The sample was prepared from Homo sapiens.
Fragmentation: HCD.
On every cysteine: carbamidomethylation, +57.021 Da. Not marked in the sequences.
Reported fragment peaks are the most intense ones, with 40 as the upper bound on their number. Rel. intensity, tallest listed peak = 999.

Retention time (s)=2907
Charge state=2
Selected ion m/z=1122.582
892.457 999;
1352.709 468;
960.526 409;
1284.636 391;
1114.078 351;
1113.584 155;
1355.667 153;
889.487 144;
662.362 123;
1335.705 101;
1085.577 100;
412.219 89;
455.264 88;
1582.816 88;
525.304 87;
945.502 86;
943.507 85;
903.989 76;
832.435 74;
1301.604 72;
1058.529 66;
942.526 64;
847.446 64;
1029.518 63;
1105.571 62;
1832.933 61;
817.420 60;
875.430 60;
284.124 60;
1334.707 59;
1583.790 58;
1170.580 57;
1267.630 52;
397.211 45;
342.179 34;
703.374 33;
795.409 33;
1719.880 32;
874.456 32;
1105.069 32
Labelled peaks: {"y7": 795.409, "y8 +P": 892.457, "y9 +H": 1029.518, "y12 +PGT": 1284.636, "y13 +A": 1355.667, "y15 +NL": 1582.816, "y16 +H": 1719.880, "y17 +L": 1832.933, "y20(2+) +PAD": 1058.529, "b4": 412.219, "b5 +L": 525.304, "b6 +H": 662.362, "b8 +NL": 889.487, "b9 +A": 960.526, "b13": 1352.709, "b16(2+) +PPF": 847.446, "b17(2+) +L": 903.989, "y8-H2O": 874.456, "y8-NH3": 875.430, "b9-H2O": 942.526, "b9-NH3": 943.507, "b13-H2O": 1334.707, "b18-H2O(2+)": 945.502, "prec-H2O(2+)": 1113.584, "prec-NH3(2+)": 1114.078, "internal PAD": 284.124, "internal PPF": 342.179, "internal PADL": 397.211, "internal PPFL": 455.264}
First choice: KPADLHNLAPGTHPPFLTFNG [confident, 99%]
Chemical formula: C104H154N28O28
Calculated mass: 2243.1487 Da
Backbone bonds with an ion: 11 of 20
Order not shown by the fragments: P2-D4, N7-L8, P10-T12, P15-F16, T18-G21